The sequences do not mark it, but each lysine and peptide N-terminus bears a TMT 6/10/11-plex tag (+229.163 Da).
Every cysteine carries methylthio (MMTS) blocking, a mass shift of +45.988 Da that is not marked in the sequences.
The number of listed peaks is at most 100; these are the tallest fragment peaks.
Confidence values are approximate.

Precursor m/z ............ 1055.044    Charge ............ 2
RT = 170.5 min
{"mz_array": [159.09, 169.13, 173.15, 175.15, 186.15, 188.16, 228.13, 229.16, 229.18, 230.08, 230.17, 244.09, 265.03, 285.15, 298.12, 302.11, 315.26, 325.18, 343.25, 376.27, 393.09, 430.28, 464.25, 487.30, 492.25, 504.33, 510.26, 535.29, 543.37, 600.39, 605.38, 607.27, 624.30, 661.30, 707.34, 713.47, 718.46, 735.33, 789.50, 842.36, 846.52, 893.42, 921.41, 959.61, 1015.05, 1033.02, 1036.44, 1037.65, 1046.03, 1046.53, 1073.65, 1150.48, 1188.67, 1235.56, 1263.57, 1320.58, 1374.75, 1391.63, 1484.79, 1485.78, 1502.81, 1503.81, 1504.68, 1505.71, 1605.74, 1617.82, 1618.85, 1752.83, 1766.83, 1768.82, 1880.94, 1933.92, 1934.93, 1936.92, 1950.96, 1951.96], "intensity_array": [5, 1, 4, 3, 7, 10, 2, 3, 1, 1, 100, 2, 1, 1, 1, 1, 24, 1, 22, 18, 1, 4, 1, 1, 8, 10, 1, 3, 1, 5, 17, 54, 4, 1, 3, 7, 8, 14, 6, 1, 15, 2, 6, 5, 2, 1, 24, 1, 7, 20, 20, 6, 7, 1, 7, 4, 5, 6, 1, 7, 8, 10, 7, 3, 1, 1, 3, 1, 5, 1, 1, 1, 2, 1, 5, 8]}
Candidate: ICDQWDNLGALTQK
Estimated confidence: 99%
Alternatives: none in contention
Mods: only the fixed ones; Monoisotopic mass: 2108.0800 Da; Backbone bonds with an ion: 13 of 13; Neutral mass: 2108.073 Da; Residues whose order the peaks leave open: none
Fragment matches: y(1) 376.27, y(2) 504.33, y(3) 605.38, y(4) 718.46, y(5) 789.50, y(6) 846.52, y(7) 959.61, y(8) 1073.65, y(9) 1188.67, y(10) 1374.75, y(11) 1502.81, y(12) 1617.82, y(13) 1766.83, b(1) 343.25, b(2) 492.25, b(3) 607.27, b(4) 735.33, b(5) 921.41, b(6) 1036.44, b(7) 1150.48, b(8) 1263.57, b(9) 1320.58, b(10) 1391.63, b(12) 1605.74, y(2)-NH3 487.30, y(11)-H2O 1484.79, y(11)-NH3 1485.78, a(1) 315.26, a(2) 464.25, a(4) 707.34, a(5) 893.42, p-H2O++ 1046.03, p-NH3++ 1046.53, internal NL 228.13, internal DN 230.08, internal DQ 244.09, internal CD 265.03, internal NLG 285.15, internal WD 302.11, internal CDQ 393.09, immonium W 159.09, intact tag 230.17, y(11) M+1 1503.81

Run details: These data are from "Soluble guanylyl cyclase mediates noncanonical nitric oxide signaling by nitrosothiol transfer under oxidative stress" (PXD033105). The study covers Mus musculus and Rattus norvegicus. Protease for the digest: trypsin. Spectrometer: Q Exactive HF.